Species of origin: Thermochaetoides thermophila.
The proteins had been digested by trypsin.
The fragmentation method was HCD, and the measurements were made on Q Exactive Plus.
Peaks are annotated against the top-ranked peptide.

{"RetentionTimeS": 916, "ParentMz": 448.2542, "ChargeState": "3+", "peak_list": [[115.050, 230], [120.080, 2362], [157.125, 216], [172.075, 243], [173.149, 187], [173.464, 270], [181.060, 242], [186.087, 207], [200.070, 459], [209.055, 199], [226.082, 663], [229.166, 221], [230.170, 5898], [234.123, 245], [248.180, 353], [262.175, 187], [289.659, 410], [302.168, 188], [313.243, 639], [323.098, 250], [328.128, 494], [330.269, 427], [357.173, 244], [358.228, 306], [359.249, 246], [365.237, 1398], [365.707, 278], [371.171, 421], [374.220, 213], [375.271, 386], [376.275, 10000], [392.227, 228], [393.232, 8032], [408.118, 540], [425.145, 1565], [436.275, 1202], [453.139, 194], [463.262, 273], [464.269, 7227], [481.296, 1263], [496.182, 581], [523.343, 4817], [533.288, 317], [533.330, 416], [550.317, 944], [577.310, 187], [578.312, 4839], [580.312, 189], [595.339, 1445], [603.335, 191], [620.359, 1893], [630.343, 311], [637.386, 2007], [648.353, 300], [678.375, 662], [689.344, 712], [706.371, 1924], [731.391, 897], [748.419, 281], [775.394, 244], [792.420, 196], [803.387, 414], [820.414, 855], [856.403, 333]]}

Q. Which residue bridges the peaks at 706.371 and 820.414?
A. The match is asparagine (N): gap 114.043, residue mass 114.043.

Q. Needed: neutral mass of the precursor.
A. Take the m/z, subtract 1.00728, multiply what remains by 3, and you get 1341.741 Da.

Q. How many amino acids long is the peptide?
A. Peptide length = 7 residues.

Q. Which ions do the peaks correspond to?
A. 376.275 -> y1 +K[TMT6plex]; 523.343 -> y2 +F; 262.175 -> y2++; 637.386 -> y3 +N; 393.232 -> b1 +[TMT6plex]-Y; 464.269 -> b2 +A; 578.312 -> b3 +N; 706.371 -> b4 +Q; 820.414 -> b5 +N; 359.249 -> y1-NH3; 620.359 -> y3-NH3; 748.419 -> y4-NH3; 689.344 -> b4-NH3; 803.387 -> b5-NH3; 365.237 -> a1; 436.275 -> a2; 550.317 -> a3; 678.375 -> a4; 792.420 -> a5; 186.087 -> int(AN); 120.080 -> imm. F; 230.170 -> tag ion

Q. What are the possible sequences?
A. [TMT6plex]-YANQNFK[TMT6plex]
Chance of being right: 0.99

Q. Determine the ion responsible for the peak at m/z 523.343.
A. m/z 523.343 is assigned as y2, that is, the last 2 residues (FK), charge 1+.

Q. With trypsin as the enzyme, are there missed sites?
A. No.

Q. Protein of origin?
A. CoA-binding domain-containing protein (CTHT_0036710, G0S7L1, Chaetomium thermophilum), residues 99 to 105.

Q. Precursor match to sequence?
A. That is an error of -2.9 ppm, since the calculated m/z is 448.2555.